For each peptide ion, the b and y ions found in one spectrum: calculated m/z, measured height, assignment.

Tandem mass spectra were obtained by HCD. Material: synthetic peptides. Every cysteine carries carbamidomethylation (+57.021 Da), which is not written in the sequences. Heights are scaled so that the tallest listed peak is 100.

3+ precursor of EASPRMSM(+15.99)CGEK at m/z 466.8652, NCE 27
    mz=147.113 int=9 [y1]
    mz=201.087 int=2 [b2]
    mz=333.177 int=12 [y3]
    mz=493.208 int=50 [y4]
    mz=507.712 int=25 [y8++]
    mz=556.238 int=100 [y9++]
    mz=599.754 int=70 [y10++]
    mz=635.273 int=11 [y11++]
    mz=672.313 int=6 [b6]

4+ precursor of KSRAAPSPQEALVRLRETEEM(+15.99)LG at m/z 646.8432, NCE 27
    mz=189.123 int=28 [y2]
    mz=306.185 int=12 [b6++]
    mz=349.701 int=35 [b7++]
    mz=398.227 int=14 [b8++]
    mz=462.257 int=24 [b9++]
    mz=514.310 int=5 [b5]
    mz=526.778 int=9 [b10++]
    mz=562.296 int=4 [b11++]
    mz=611.362 int=6 [b6]
    mz=629.660 int=78 [y16+++]
    mz=674.848 int=3 [y11++]
    mz=691.021 int=4 [y18+++]
    mz=698.394 int=24 [b7]
    mz=731.390 int=6 [y12++]
    mz=750.405 int=27 [b20+++]
    mz=766.909 int=19 [y13++]
    mz=799.417 int=100 [b21+++]
    mz=819.424 int=14 [y22+++]
    mz=831.430 int=40 [y14++]
    mz=895.459 int=21 [y15++]
    mz=943.986 int=30 [y16++]

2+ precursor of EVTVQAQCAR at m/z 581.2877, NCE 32
    mz=175.119 int=17 [y1]
    mz=229.118 int=20 [b2]
    mz=330.166 int=18 [b3]
    mz=367.174 int=8 [y6++]
    mz=406.187 int=17 [y3]
    mz=416.708 int=5 [y7++]
    mz=467.232 int=4 [y8++]
    mz=534.245 int=18 [y4]
    mz=605.282 int=61 [y5]
    mz=733.341 int=100 [y6]
    mz=832.409 int=33 [y7]
    mz=933.457 int=43 [y8]

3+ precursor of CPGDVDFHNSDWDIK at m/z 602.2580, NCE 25
    mz=147.113 int=28 [y1]
    mz=258.091 int=10 [b2]
    mz=260.197 int=77 [y2]
    mz=315.112 int=5 [b3]
    mz=430.139 int=8 [b4]
    mz=464.685 int=14 [b8++]
    mz=507.736 int=14 [y8++]
    mz=521.706 int=14 [b9++]
    mz=529.208 int=4 [b5]
    mz=561.303 int=15 [y4]
    mz=581.270 int=82 [y9++]
    mz=622.735 int=15 [b11++]
    mz=638.783 int=22 [y10++]
    mz=644.234 int=39 [b6]
    mz=688.318 int=34 [y11++]
    mz=745.831 int=8 [y12++]
    mz=763.362 int=12 [y6]
    mz=773.289 int=100 [b13++]
    mz=774.342 int=81 [y13++]
    mz=791.303 int=7 [b7]
    mz=822.868 int=54 [y14++]
    mz=877.405 int=26 [y7]
    mz=1014.464 int=3 [y8]

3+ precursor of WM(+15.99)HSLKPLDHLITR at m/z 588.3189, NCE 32
    mz=175.119 int=70 [y1]
    mz=276.167 int=6 [y2]
    mz=320.200 int=43 [y5++]
    mz=334.122 int=29 [b2]
    mz=377.714 int=11 [y6++]
    mz=389.251 int=37 [y3]
    mz=471.181 int=11 [b3]
    mz=482.782 int=59 [y8++]
    mz=502.335 int=54 [y4]
    mz=546.830 int=19 [y9++]
    mz=558.213 int=9 [b4]
    mz=639.394 int=72 [y5]
    mz=646.888 int=38 [y11++]
    mz=671.297 int=6 [b5]
    mz=715.417 int=88 [y12++]
    mz=754.421 int=35 [y6]
    mz=788.935 int=8 [y13++]
    mz=867.505 int=14 [y7]
    mz=964.557 int=100 [y8]
    mz=1092.652 int=14 [y9]
    mz=1205.736 int=9 [y10]

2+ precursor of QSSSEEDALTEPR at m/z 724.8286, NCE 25
    mz=175.119 int=2 [y1]
    mz=216.098 int=35 [b2]
    mz=272.172 int=100 [y2]
    mz=303.130 int=9 [b3]
    mz=401.209 int=47 [y7++]
    mz=401.214 int=47 [y3]
    mz=502.262 int=73 [y4]
    mz=519.205 int=7 [b5]
    mz=573.767 int=5 [y10++]
    mz=615.346 int=54 [y5]
    mz=617.283 int=2 [y11++]
    mz=648.247 int=3 [b6]
    mz=660.799 int=2 [y12++]
    mz=686.383 int=47 [y6]
    mz=763.274 int=9 [b7]
    mz=801.410 int=71 [y7]
    mz=834.311 int=2 [b8]
    mz=930.453 int=76 [y8]
    mz=947.395 int=6 [b9]
    mz=1048.443 int=2 [b10]
    mz=1059.495 int=32 [y9]
    mz=1146.527 int=32 [y10]
    mz=1177.485 int=6 [b11]
    mz=1233.559 int=67 [y11]
    mz=1320.591 int=19 [y12]

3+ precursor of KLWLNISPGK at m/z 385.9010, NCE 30
    mz=147.113 int=50 [y1]
    mz=151.097 int=6 [y3++]
    mz=204.134 int=42 [y2]
    mz=242.186 int=14 [b2]
    mz=271.178 int=3 [b4++]
    mz=301.187 int=100 [y3]
    mz=388.219 int=49 [y4]
    mz=428.258 int=13 [b7++]
    mz=428.266 int=13 [b3]
    mz=501.303 int=9 [y5]
    mz=541.350 int=22 [b4]
    mz=615.346 int=5 [y6]
    mz=655.393 int=23 [b5]
    mz=768.477 int=9 [b6]

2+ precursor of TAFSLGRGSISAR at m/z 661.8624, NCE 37
    mz=173.092 int=57 [b2]
    mz=175.119 int=100 [y1]
    mz=246.156 int=8 [y2]
    mz=320.160 int=20 [b3]
    mz=333.188 int=9 [y3]
    mz=407.193 int=12 [b4]
    mz=446.272 int=11 [y4]
    mz=458.770 int=7 [y9++]
    mz=502.286 int=7 [y10++]
    mz=590.326 int=34 [y6]
    mz=611.339 int=11 [y12++]
    mz=733.399 int=7 [b7]
    mz=877.453 int=13 [b9]
    mz=990.537 int=7 [b10]
    mz=1077.569 int=11 [b11]
    mz=1148.606 int=16 [b12]
    mz=1150.633 int=11 [y11]

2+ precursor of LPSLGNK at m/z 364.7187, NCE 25
    mz=147.113 int=5 [y1]
    mz=211.144 int=5 [b2]
    mz=261.156 int=1 [y2]
    mz=298.176 int=2 [b3]
    mz=308.177 int=100 [y6++]
    mz=318.177 int=5 [y3]
    mz=411.260 int=1 [b4]
    mz=431.261 int=5 [y4]
    mz=518.293 int=29 [y5]
    mz=615.346 int=48 [y6]

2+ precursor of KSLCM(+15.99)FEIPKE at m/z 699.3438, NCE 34
    mz=148.060 int=16 [y1]
    mz=216.134 int=4 [b2]
    mz=276.155 int=36 [y2]
    mz=318.646 int=1 [b5++]
    mz=329.218 int=4 [b3]
    mz=373.208 int=100 [y3]
    mz=456.701 int=2 [b7++]
    mz=486.292 int=9 [y4]
    mz=489.249 int=3 [b4]
    mz=615.335 int=2 [y5]
    mz=636.284 int=4 [b5]
    mz=762.403 int=2 [y6]
    mz=783.353 int=6 [b6]
    mz=909.439 int=2 [y7]
    mz=912.395 int=23 [b7]
    mz=1025.479 int=24 [b8]
    mz=1182.553 int=2 [y9]
    mz=1269.585 int=2 [y10]